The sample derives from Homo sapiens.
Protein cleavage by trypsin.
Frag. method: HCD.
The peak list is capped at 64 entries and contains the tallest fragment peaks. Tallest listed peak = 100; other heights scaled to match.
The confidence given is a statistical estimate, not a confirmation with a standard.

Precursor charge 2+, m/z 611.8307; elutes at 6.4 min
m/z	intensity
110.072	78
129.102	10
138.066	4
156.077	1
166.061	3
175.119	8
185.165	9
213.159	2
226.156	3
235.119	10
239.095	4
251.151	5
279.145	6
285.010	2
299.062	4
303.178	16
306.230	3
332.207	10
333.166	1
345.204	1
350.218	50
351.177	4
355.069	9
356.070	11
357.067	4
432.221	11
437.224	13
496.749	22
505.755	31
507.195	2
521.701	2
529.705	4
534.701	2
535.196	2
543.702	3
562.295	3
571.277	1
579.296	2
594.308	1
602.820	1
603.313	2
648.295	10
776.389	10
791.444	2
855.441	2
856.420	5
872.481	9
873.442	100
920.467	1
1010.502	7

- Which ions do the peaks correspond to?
  175.119: y1 +R, 303.178: y2 +Q, 432.221: y3 +E, 648.295: y5 +TD, 776.389: y6 +K, 873.442: y7 +P, 437.224: y7++, 1010.502: y8 +H, 505.755: y8++, 562.295: y9++ +I, 213.159: b2 +VI, 350.218: b3 +H, 791.444: b7, 856.420: y7-NH3, 496.749: y8-H2O++, 332.207: b3-H2O, 185.165: a2, 602.820: parent-H2O++, 603.313: parent-NH3++, 226.156: PK internal, 235.119: HP internal, 251.151: IH internal, 110.072: imm. H

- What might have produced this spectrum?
  1. VIHPKTDEQR [confident, 99%]

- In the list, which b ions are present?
  b2, b3 and b7.